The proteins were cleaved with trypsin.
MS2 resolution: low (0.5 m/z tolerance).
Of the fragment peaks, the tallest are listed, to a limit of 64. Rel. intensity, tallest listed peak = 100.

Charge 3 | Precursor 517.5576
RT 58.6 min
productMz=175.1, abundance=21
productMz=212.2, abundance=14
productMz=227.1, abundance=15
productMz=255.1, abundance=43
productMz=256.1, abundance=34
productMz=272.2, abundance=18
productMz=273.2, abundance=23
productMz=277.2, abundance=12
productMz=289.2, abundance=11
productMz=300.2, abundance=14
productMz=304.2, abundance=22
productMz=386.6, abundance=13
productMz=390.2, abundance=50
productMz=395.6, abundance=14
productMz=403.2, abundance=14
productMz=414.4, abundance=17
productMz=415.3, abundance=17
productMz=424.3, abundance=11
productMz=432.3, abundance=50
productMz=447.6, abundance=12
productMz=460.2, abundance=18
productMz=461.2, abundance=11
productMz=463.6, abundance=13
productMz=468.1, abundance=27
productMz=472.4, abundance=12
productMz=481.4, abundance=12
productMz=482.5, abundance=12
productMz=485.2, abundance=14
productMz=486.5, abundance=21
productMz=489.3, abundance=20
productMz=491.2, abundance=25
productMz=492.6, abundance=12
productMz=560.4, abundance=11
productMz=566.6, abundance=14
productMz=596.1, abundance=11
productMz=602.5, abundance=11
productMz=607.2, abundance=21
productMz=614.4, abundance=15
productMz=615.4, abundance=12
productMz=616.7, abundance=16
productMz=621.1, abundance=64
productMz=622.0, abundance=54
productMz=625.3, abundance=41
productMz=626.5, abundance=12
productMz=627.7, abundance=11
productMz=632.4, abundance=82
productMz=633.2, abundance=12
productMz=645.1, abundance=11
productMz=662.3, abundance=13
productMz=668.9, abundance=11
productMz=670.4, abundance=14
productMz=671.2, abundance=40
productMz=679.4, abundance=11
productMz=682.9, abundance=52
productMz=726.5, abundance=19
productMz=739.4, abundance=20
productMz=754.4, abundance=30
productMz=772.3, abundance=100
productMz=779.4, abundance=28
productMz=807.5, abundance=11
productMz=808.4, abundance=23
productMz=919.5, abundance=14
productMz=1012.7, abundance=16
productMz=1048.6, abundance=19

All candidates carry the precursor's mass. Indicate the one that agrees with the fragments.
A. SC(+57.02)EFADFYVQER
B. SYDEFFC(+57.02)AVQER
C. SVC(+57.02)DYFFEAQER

Option C: SVC(+57.02)DYFFEAQER. Ion matches (b and y): 3 for A, 4 for B and 13 for C.

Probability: 99%
Peak annotations:
y1: 175.1
y2: 304.2
y6(2+): 390.2
y3: 432.3
b7(2+): 460.2
b9(2+): 560.4
b5: 625.3
y5: 632.4
y5 iso1: 633.2
y10(2+): 682.9
b6: 772.3
y6: 779.4
b7: 919.5
b8: 1048.6